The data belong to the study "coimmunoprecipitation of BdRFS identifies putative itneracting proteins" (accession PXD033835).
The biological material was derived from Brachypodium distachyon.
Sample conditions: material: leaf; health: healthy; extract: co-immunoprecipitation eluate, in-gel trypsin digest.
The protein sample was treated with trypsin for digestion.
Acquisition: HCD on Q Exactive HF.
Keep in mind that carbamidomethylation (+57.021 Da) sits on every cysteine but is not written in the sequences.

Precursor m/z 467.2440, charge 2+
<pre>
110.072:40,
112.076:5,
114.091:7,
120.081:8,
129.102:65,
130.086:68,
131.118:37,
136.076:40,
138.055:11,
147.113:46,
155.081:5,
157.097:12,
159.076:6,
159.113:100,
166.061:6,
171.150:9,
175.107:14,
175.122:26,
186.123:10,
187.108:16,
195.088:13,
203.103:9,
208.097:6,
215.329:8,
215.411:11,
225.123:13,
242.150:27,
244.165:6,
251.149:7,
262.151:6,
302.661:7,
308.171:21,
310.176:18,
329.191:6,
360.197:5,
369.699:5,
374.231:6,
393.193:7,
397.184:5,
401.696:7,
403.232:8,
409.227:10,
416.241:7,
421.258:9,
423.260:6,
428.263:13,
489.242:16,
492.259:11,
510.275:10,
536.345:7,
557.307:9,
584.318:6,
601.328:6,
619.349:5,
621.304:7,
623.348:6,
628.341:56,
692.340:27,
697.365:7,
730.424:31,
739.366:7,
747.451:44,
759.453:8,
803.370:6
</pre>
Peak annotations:
175.122: y(1) +R
393.193: y(3) +AM[Oxidation]
492.259: y(4) +V
621.304: y(5) +E
692.340: y(6) +A
242.150: b(2) +LQ
329.191: y(3)-CH4SO
428.263: y(4)-CH4SO
557.307: y(5)-CH4SO
628.341: y(6)-CH4SO
803.370: y(7)-NH3
401.696: y(7)-H2O++
225.123: b(2)-NH3
Possible identities:
1. LQAEVAM[Oxidation]R [0.90]
Formula: C38H68N12O13S; Explained intensity: 20%; Bonds covered: 5 of 7; Source protein: Phosphoribulokinase/uridine kinase domain-containing protein (LOC100840924, I1HQF4); Organism: Brachypodium distachyon; Residues whose order the peaks leave open: L1-Q2, A6-M7